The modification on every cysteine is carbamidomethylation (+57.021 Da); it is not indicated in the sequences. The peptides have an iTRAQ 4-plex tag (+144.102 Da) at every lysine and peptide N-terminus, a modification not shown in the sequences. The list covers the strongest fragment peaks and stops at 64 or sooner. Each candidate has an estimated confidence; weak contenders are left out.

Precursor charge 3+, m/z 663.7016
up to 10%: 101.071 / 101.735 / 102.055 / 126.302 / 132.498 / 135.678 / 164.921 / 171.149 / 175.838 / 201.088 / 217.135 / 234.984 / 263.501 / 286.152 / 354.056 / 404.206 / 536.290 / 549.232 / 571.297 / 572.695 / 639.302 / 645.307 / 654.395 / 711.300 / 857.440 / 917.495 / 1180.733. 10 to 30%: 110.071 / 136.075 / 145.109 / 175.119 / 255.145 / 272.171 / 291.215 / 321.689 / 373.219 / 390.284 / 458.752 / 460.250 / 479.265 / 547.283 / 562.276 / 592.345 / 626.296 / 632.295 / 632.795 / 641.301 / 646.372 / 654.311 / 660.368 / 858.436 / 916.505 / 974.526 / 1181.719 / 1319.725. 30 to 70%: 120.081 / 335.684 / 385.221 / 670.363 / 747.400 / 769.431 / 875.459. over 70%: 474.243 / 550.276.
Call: SAGNPVVFVVQSLSSTPR (very high)
PTMs: only the fixed ones; Chemical formula: C85[13C]3H145N24[15N]O27; Theoretical neutral mass: 1988.0813 Da; Bond coverage: 14 of 17; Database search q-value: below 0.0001; Protein match: InaD-like protein (Patj, Q63ZW7); Species: Mus musculus; Precursor neutral mass: 1988.083 Da; Residues the ladder does not order: S1-N4
Fragment matches:
| m/z | ion |
|---|---|
| 101.07 | imm. Q |
| 120.08 | imm. F |
| 145.11 | cleaved tag |
| 175.12 | y1 |
| 255.15 | y2-NH3 |
| 272.17 | y2 |
| 373.22 | y3 |
| 460.25 | y4 |
| 474.24 | b4 |
| 547.28 | y5 |
| 571.30 | b5 |
| 660.37 | y6 |
| 670.36 | b6 |
| 747.40 | y7 |
| 769.43 | b7 |
| 857.44 | y8-H2O |
| 858.44 | y8-NH3 |
| 875.46 | y8 |
| 916.51 | b8 |
| 974.53 | y9 |
| 1319.73 | y12 |

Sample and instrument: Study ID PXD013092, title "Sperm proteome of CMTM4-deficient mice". The sample originates from Mus musculus. Sample conditions: material: sperm; itraq mix: Cmtm4 knockout and wild type. Digestion enzyme: trypsin. Mass spectrometer: Q Exactive.